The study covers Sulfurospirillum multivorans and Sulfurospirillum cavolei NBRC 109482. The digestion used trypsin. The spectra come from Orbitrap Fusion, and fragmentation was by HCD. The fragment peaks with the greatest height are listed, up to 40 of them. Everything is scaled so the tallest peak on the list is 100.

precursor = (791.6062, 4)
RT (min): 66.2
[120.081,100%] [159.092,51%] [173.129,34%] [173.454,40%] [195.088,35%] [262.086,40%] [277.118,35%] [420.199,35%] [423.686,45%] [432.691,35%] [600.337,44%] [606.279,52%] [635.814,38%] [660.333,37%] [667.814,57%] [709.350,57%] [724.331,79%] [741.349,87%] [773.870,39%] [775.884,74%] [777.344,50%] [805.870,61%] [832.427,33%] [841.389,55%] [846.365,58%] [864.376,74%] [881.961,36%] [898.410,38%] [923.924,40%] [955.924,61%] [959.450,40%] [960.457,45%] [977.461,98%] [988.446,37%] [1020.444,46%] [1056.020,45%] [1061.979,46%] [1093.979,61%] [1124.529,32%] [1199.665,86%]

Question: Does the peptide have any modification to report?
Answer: Yes, this peptide carries oxidation on M21 and oxidation on M28.

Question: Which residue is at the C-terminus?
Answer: Arginine, i.e. R.

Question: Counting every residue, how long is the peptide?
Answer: The peptide has 29 residues.

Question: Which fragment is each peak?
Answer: y6+ 724.331, y8+ 960.457, y12++ 667.814, y13++ 741.349, y14++ 805.870, y15++ 841.389, y16++ 898.410, y17++ 955.924, y18++ 1020.444, y19++ 1093.979, b2+ 195.088, b5+ 420.199, b6+ 606.279, b8+ 777.344, b9+ 864.376, b9++ 432.691, b10+ 977.461, b11+ 1124.529, y6-CH4SO+ 660.333, y12-CH4SO++ 635.814, y13-CH4SO++ 709.350, y14-CH4SO++ 773.870, y17-CH4SO++ 923.924, y18-CH4SO++ 988.446, y19-CH4SO++ 1061.979, b9-H2O+ 846.365, b9-H2O++ 423.686, b10-H2O+ 959.450, int(FE) 277.118, Imm-F 120.081, Imm-W 159.092

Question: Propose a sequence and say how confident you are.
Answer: GHGPAWGNSLFEDNAEFGLGM[+15.9949]HVATETM[+15.9949]R, probability 0.99

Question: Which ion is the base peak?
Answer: The identity of the m/z 120.081 peak is Imm-F: the immonium ion of phenylalanine.